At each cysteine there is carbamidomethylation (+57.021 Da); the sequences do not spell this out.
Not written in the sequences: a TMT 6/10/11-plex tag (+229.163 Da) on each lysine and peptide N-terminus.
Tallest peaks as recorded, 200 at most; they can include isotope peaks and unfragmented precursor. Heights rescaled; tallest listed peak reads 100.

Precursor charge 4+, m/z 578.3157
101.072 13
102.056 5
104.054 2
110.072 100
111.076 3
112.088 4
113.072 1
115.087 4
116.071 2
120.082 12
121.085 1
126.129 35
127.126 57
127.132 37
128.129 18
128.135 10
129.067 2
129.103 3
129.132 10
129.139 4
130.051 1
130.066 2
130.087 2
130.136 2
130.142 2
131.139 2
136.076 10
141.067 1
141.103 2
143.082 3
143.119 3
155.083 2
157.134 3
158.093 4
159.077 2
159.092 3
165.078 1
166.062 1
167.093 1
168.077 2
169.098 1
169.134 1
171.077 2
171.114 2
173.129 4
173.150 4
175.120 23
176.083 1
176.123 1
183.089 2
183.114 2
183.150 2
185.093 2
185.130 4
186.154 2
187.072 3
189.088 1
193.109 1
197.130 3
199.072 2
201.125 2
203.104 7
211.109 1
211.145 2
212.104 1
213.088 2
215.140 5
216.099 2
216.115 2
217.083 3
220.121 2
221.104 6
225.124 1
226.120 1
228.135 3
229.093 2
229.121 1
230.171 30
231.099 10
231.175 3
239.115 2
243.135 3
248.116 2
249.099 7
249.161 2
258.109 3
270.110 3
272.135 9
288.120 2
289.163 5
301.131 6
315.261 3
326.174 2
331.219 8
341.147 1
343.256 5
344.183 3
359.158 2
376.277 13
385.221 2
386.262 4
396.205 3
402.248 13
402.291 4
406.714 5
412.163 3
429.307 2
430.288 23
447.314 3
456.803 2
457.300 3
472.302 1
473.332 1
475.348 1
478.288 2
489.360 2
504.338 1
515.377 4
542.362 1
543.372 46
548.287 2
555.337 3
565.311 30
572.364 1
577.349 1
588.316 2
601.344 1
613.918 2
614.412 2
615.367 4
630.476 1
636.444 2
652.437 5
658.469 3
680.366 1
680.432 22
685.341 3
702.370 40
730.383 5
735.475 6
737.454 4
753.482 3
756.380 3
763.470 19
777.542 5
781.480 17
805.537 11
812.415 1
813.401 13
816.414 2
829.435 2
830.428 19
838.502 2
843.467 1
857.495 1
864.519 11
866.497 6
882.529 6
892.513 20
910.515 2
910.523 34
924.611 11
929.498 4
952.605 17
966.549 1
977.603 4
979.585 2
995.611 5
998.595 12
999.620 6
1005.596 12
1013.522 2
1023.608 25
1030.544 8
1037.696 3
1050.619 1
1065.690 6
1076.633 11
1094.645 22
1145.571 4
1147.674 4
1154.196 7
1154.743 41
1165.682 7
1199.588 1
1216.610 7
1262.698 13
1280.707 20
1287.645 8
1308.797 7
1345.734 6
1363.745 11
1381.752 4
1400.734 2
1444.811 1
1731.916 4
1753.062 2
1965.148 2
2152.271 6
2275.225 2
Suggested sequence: TVLHTELAADTVQHYLNR
Estimated probability: 99%
Next best: none in contention
Theoretical neutral mass: 2309.2331 Da | Precursor error: +0.3 ppm | Protein's organism: Cupriavidus necator | Stretches of unproven order: none
Annotation: imm. Q (101.07), imm. E (102.06), imm. H (110.07), imm. H iso1 (111.08), imm. R-NH3 (112.09), int AA-CO (115.09), reporter ion (126.13), reporter ion (127.13), reporter ion (127.13), reporter ion (128.13), reporter ion (128.14), reporter ion (129.13), reporter ion (129.14), reporter ion (130.14), reporter ion (130.14), reporter ion (131.14), imm. Y (136.08), int AA (143.08), int LA-CO (157.13), y1-NH3 (158.09), int AD-CO (159.08), int TV-CO (173.13), y1 (175.12), y1 iso1 (176.12), int TV-H2O (183.11), int LA (185.13), int AD (187.07), int DT-CO (189.09), int DT-H2O (199.07), int TV (201.13), int TE-CO (203.10), int TE-H2O (213.09), int EL-CO (215.14), int DT (217.08), int HT-H2O (221.10), int EL-H2O (225.12), int VQ (228.14), whole tag (230.17), int TE (231.10), whole tag iso1 (231.18), int HT (239.12), int EL (243.14), int AAD (258.11), int ADT-H2O (270.11), y2-NH3 (272.14), int ADT (288.12), y2 (289.16), int HY (301.13), b1 (331.22), y8(3+) (344.18), int AADT (359.16), y3-NH3 (385.22), y3 (402.25), a2 (402.29), b2 (430.29), a3 (515.38), b3 (543.37), y4-NH3 (548.29), y4 (565.31), a4 (652.44), b4 (680.43), y5-NH3 (685.34), y5 (702.37), a5 (753.48), y13-H2O(2+) (756.38), b5-H2O (763.47), b5 (781.48), y6-NH3 (813.40), y6 (830.43), a6 (882.53), b6-H2O (892.51), b6 (910.52), y7 (929.50), a7 (995.61), b7-H2O (1005.60), y8-NH3 (1013.52), b7 (1023.61), y8 (1030.54), b8-H2O (1076.63), b8 (1094.65), y9 (1145.57), b9-H2O (1147.67), b9 (1165.68), y10-NH3 (1199.59), y10 (1216.61), b10-H2O (1262.70), b10 (1280.71), y11 (1287.65), b11-H2O (1363.75), b11 (1381.75), y12 (1400.73)

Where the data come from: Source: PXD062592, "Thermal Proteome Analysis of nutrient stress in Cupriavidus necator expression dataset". Species: Cupriavidus necator H16. Recorded for this sample: strain: H16; material: cells. Proteins were subjected to digestion with trypsin. MS/MS acquired on Q Exactive. Fragments with a clear isotope pattern were recalculated as singly charged ions.